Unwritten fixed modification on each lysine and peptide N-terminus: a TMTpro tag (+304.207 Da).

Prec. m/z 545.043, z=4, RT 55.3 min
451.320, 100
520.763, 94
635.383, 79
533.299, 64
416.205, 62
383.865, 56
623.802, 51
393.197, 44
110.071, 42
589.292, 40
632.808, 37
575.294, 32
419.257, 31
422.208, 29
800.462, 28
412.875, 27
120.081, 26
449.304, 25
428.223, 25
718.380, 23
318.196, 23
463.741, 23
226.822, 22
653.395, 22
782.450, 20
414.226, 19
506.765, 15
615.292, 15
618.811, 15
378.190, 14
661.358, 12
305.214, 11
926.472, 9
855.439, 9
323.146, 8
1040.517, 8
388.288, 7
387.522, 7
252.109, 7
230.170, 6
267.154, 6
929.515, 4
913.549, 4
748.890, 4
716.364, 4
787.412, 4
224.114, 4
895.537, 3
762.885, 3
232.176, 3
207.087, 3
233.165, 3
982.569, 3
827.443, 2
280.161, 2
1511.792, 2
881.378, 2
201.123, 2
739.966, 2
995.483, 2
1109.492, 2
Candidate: NNAGGHANHSLFW[Oxidation]K (0.90)
Modified residues: oxidation on W13; Molecular formula: C85[13C]14H147N25[15N]4O26; Monoisotopic mass: 2176.1423 Da; Matched intensity: 69%; Bonds covered: 13 of 13; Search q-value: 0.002; Precursor neutral mass: 2176.143 Da
Ion assignments: 451.320 -> y1; 520.763 -> b8++; 635.383 -> y2-H2O; 533.299 -> b2; 623.802 -> b10-H2O++; 393.197 -> b9+++; 110.071 -> Imm-H; 589.292 -> b9++; 632.808 -> b10++; 419.257 -> b1; 422.208 -> b10+++; 800.462 -> y3; 120.081 -> Imm-F; 428.223 -> b6++; 718.380 -> b5; 463.741 -> b7++; 653.395 -> y2; 782.450 -> y3-H2O; 661.358 -> b4; 305.214 -> whole tag; 926.472 -> b7; 855.439 -> b6; 323.146 -> HAN internal; 1040.517 -> b8; 252.109 -> NH internal; 913.549 -> y4; 787.412 -> y11++; 224.114 -> NH-CO internal; 895.537 -> y4-H2O; 762.885 -> b12++; 982.569 -> y5-H2O; 827.443 -> a6; 201.123 -> SL internal

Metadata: Enzymatic digestion was performed using trypsin. MS/MS acquired on Orbitrap Fusion Lumos.